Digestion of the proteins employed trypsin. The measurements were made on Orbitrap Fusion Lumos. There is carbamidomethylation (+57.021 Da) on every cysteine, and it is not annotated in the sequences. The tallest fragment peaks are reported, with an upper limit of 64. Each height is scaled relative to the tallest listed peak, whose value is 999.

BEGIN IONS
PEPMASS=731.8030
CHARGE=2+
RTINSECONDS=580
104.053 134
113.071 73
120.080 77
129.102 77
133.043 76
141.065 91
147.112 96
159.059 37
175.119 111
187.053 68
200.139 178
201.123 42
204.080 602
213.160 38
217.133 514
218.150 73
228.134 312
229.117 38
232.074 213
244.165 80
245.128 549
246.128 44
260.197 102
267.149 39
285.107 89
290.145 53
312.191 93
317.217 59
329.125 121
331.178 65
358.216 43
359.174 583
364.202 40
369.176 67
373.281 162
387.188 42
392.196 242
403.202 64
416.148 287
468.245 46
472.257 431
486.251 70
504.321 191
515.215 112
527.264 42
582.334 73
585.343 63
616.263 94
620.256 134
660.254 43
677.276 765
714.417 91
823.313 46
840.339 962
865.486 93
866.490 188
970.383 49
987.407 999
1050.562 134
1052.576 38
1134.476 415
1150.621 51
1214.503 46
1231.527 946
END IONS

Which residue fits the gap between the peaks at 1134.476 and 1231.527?
The step is 97.051; proline (P) has residue mass 97.053 and matches it.

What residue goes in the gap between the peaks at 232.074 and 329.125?
That is a gap of 97.051, so it matches proline (P) (residue mass 97.053).

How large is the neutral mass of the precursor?
1461.591 Da, from (m/z − 1.00728) × 2.

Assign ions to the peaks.
987.407: y9+ | 840.339: y8+ | 1231.527: y11+ | 677.276: y7+ | 204.080: a2+ | 245.128: internal-PF | 217.133: internal-PF-CO | 1134.476: y10+ | 392.196: internal-PFF | 232.074: b2+ | 620.256: y6+ | 329.125: b3+ | 175.119: y1+ | 616.263: y11++ | 120.080: imm. F | 133.043: a1+ | 403.202: y4+ | 970.383: y9-NH3+ | 1214.503: y11-NH3+ | 823.313: y8-NH3+ | 660.254: y7-NH3+

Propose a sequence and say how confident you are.
CAPFFYGGCGGNR
Certainty: 99%

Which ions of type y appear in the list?
y1, y4, y6, y7, y8, y9, y10 and y11.

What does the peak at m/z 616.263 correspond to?
The ion at m/z 616.263 is y11++, corresponding to the last 11 residues (PFFYGGCGGNR), charge 2+.

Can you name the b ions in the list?
b2 and b3.

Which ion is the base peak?
Peak m/z 987.407 -> y9+: the last 9 residues (FYGGCGGNR), charge 1+.